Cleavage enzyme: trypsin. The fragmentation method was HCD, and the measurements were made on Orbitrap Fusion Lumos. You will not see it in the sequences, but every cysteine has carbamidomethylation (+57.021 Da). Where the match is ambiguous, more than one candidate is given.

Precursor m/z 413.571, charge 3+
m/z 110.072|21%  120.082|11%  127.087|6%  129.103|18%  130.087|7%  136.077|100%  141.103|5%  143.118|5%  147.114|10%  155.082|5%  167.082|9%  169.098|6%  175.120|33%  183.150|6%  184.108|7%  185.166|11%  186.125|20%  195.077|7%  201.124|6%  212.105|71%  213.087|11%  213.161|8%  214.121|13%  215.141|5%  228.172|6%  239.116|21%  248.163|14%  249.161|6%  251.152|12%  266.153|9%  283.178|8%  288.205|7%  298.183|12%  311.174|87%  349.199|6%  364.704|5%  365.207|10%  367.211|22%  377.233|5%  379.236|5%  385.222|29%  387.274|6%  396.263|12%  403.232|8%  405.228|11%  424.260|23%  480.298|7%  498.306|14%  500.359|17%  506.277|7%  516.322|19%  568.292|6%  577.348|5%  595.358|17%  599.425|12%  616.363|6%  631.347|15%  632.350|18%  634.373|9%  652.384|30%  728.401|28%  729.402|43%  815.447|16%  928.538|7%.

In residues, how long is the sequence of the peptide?
The peptide is 11 residues long.

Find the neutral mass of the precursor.
From (m/z − 1.00728) × 3 we get 1237.691 Da.

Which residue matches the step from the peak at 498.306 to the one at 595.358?
Observed difference: 97.052. Matching residue: proline (P). Residue mass: 97.053.

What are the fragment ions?
immonium Y: 136.077
b3: 311.174
b2: 212.105
y6: 652.384
y3: 385.222
b4: 424.260
y3-H2O: 367.211
immonium H: 110.072
internal-HT: 239.116
internal-NV-CO: 186.125
y1-H2O: 129.103
y5: 595.358
y7: 815.447
y4: 498.306
y2: 248.163
internal-NV: 214.121
y5²⁺: 298.183
a4: 396.263
internal-LH: 251.152
internal-VL-CO: 185.166
internal-GPLH: 405.228
y1: 147.114
y6-H2O: 634.373
a3: 283.178
internal-VL: 213.161
b2-NH3: 195.077
y4-H2O: 480.298
y1-NH3: 130.087
y8: 928.538
a2: 184.108
internal-GP-CO: 127.087
y5-H2O: 577.348
internal-GP: 155.082

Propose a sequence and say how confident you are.
PNVLYGPLHTK (secure)

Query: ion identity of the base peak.
It is immonium Y at m/z 136.077: the immonium ion of tyrosine.

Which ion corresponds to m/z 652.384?
mz=652.384; ion=y6; description=the last 6 residues (GPLHTK), charge 1+